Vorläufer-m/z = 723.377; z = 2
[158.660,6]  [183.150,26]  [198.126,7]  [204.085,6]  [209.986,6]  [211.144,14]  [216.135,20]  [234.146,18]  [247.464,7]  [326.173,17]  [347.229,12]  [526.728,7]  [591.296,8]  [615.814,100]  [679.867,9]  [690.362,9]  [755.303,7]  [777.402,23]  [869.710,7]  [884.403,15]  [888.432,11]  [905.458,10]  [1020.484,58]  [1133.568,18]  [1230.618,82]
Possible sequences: {"SKPLDQSVEDLSK": "confident"}
Formula: C61H104N16O24
Calculated mass: 1444.7409 Da
Matched intensity: 88%
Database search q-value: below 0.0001
Source protein: Formin-like protein 1 (Fmnl1, Q9JL26)
Residues: 178-190
Annotated peaks: 615.814 (y11^2+); 1230.618 (y11); 1020.484 (y9); 183.150 (PL-CO internal); 777.402 (y7); 216.135 (b2); 1133.568 (y10); 234.146 (y2); 326.173 (b6-H2O^2+); 211.144 (PL internal); 347.229 (y3); 888.432 (y8-NH3); 905.458 (y8); 679.867 (y12^2+); 690.362 (y6); 591.296 (y5); 198.126 (b2-H2O)

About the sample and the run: Taxonomy: Mus musculus. The peptides result from digestion with trypsin. Acquisition: HCD on Orbitrap Exploris 480.